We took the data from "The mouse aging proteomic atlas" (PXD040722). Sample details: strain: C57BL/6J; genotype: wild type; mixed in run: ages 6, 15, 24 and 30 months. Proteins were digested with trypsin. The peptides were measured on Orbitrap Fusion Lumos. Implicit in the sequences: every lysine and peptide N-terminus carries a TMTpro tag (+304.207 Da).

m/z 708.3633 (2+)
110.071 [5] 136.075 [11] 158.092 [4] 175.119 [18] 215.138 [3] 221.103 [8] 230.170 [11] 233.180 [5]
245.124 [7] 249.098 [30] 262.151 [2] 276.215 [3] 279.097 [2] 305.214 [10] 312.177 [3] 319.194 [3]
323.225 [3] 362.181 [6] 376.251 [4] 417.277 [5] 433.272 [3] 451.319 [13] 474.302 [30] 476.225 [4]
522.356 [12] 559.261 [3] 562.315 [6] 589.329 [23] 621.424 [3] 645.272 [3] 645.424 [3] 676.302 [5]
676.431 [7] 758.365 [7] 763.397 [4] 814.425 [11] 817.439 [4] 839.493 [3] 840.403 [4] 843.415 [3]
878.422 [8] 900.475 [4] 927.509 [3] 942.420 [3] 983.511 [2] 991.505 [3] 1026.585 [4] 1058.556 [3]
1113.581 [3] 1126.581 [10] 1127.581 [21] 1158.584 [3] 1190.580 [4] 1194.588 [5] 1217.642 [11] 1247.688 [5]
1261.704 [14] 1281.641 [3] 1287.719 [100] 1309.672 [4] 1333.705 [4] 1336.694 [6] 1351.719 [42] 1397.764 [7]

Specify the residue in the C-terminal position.
R = arginine.

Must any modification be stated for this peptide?
Yes, it carries oxidation on M1 and oxidation on M2.

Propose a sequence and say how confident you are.
M[Oxidation]M[Oxidation]LDDIVSR
Reliability: 0.99
Could also be: nothing close

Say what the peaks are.
y1-17	158.092
y1	175.119
y2-17	245.124
y2	262.151
tag ion	305.214
y4	474.302
y5	589.329
b4-64	763.397
y7	817.439
b5-64	878.422
y8-64	900.475
b5	942.420
b6-64	991.505